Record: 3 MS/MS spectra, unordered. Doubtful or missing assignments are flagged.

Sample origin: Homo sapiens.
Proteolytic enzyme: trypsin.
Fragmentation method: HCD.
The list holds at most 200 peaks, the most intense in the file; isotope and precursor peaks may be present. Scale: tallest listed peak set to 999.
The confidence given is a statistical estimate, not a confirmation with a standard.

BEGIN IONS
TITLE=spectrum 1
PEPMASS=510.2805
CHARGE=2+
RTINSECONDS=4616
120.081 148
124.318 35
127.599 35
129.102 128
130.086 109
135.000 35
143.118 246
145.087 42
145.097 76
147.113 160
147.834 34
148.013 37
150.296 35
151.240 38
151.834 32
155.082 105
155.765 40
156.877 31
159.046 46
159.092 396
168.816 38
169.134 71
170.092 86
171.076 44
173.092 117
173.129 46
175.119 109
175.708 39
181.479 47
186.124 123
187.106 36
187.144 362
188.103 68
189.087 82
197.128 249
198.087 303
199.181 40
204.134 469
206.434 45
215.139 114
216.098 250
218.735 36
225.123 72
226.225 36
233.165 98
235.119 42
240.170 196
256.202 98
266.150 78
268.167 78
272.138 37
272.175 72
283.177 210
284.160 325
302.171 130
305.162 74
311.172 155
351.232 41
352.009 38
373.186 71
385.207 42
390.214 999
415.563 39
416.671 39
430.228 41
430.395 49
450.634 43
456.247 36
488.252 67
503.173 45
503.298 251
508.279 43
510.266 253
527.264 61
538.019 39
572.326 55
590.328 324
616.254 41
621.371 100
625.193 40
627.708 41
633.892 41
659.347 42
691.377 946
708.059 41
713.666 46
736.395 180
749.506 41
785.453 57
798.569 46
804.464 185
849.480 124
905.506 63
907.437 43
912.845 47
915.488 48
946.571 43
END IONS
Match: [Carbamyl]-ATITSLWGK
Chance of being right: 0.99
Also possible: nothing close
Ions assigned: 147.113 (y1); 204.134 (y2); 390.214 (y3); 503.298 (y4); 590.328 (y5); 691.377 (y6); 804.464 (y7); 905.506 (y8); 216.098 (b2); 430.228 (b4); 129.102 (y1-H2O); 130.086 (y1-NH3); 186.124 (y2-H2O); 187.106 (y2-NH3); 373.186 (y3-NH3); 198.087 (b2-H2O); 311.172 (b3-H2O); 188.103 (a2); 171.076 (TS-H2O internal); 187.144 (TI-CO internal); 189.087 (TS internal); 197.128 (TI-H2O internal); 215.139 (TI internal); 284.160 (ITS-H2O internal); 302.171 (ITS internal); 488.252 (TSLW internal); 159.092 (Imm-W)

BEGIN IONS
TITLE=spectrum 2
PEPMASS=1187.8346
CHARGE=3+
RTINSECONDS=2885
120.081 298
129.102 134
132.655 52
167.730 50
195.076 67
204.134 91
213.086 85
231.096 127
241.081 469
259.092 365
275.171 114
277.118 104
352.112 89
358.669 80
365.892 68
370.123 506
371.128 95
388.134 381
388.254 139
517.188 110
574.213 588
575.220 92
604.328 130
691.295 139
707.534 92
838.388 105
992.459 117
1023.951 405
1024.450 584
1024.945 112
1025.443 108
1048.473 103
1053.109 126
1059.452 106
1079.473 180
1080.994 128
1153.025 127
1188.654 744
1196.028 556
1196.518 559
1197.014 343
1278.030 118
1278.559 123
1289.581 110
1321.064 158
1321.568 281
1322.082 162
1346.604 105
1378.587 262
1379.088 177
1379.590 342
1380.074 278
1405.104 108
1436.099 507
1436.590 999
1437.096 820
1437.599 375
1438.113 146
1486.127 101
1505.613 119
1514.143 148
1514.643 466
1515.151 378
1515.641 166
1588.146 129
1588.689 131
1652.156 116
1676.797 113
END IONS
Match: EEEFGVDDSYSEQGAQDSPTHLEM[Oxidation]MESELAGK
Chance of being right: 0.50
Also possible: EEEFGVDDSYSEQGAQDSPTHLEMM[Oxidation]ESELAGK 0.35
These differ only in where the modification sits.
Ions assigned, assuming the first: 204.134 (y2); 275.171 (y3); 388.254 (y4); 604.328 (y6); 838.388 (y15²⁺); 1023.951 (y19²⁺); 1196.028 (y22²⁺); 1321.064 (y24²⁺); 1378.587 (y25²⁺); 1436.099 (y26²⁺); 1514.143 (y28²⁺); 259.092 (b2); 388.134 (b3); 691.295 (b6); 129.102 (y1-H2O); 1079.473 (y20-NH3²⁺); 1505.613 (y28-NH3²⁺); 241.081 (b2-H2O); 370.123 (b3-H2O); 517.188 (b4-H2O); 574.213 (b5-H2O); 231.096 (a2); 277.118 (EF internal); 120.081 (Imm-F); 371.128 (b3-H2O iso1); 575.220 (b5-H2O iso1); 1024.450 (y19²⁺ iso1); 1024.945 (y19²⁺ iso2); 1025.443 (y19²⁺ iso3); 1321.568 (y24²⁺ iso1); 1379.088 (y25²⁺ iso1); 1379.590 (y25²⁺ iso2); 1436.590 (y26²⁺ iso1); 1437.096 (y26²⁺ iso2); 1437.599 (y26²⁺ iso3); 1514.643 (y28²⁺ iso1); 1515.151 (y28²⁺ iso2); 1515.641 (y28²⁺ iso3)

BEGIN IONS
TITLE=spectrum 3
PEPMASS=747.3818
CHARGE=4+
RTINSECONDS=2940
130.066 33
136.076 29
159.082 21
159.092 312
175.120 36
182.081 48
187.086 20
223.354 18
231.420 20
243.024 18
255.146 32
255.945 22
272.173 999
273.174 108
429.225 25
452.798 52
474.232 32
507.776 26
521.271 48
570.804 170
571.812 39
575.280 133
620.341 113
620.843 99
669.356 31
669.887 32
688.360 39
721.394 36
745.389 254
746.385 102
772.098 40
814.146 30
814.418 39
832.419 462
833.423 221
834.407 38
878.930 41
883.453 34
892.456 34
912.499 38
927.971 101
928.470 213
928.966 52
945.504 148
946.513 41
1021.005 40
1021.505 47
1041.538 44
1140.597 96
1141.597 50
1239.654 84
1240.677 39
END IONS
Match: IDKSHEFALVVVNDDTAWLSGLTSDPR with an M+1 precursor
Chance of being right: 0.90
Also possible: nothing close
Ions assigned: 175.120 (y1); 272.173 (y2); 474.232 (y4); 575.280 (y5); 688.360 (y6); 745.389 (y7); 832.419 (y8); 945.504 (y9); 928.470 (b8); 1041.538 (b9); 521.271 (b9²⁺); 1140.597 (b10); 570.804 (b10²⁺); 1239.654 (b11); 620.341 (b11²⁺); 669.887 (b12²⁺); 892.456 (b16²⁺); 927.971 (b17²⁺); 1021.005 (b18²⁺); 255.146 (y2-NH3); 814.418 (y8-H2O); 883.453 (b16-H2O²⁺); 159.092 (Imm-W); 273.174 (y2 iso1); 620.843 (b11²⁺ iso1); 746.385 (y7 iso1); 833.423 (y8 iso1); 946.513 (y9 iso1); 1021.505 (b18²⁺ iso1); 1141.597 (b10 iso1)